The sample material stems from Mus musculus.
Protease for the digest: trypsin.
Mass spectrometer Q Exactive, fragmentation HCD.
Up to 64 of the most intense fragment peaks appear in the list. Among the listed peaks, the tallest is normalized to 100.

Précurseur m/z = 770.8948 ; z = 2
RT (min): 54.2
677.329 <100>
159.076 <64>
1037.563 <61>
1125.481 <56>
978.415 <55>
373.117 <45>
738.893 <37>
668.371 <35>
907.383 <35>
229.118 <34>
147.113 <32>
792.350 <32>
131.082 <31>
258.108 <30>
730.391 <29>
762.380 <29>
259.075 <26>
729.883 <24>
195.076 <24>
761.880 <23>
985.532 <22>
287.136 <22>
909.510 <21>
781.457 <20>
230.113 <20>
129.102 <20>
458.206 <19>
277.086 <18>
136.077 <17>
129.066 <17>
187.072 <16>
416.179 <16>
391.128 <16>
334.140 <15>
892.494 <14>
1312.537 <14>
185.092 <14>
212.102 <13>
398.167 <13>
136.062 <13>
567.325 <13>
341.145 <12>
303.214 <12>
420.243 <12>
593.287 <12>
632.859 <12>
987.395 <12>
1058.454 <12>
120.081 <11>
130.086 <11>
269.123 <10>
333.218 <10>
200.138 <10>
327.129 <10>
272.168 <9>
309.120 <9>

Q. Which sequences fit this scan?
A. EM(ox)NIQQLTTYRK
Chance of being right: 99%

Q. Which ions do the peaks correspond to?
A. 129.102 -> y1-H2O, 130.086 -> y1-NH3, 136.077 -> immonium Y, 147.113 -> y1, 259.075 -> b2-H2O, 277.086 -> b2, 303.214 -> y2, 327.129 -> b3-CH4SO, 373.117 -> b3-H2O, 391.128 -> b3, 567.325 -> y4, 632.859 -> y10++, 668.371 -> y5, 738.893 -> precursor-CH4SO++, 761.880 -> precursor-H2O++, 762.380 -> precursor-NH3++, 781.457 -> y6, 892.494 -> y7-NH3, 909.510 -> y7, 1037.563 -> y8
Apparently also in the isolation window: SAAGEFADDPC(cam)SSVK (2+), giving 159.076 -> b2, 230.113 -> b3, 287.136 -> b4, 416.179 -> b5, 420.243 -> y4, 677.329 -> y6, 792.350 -> y7, 907.383 -> y8, 978.415 -> y9, 1125.481 -> y10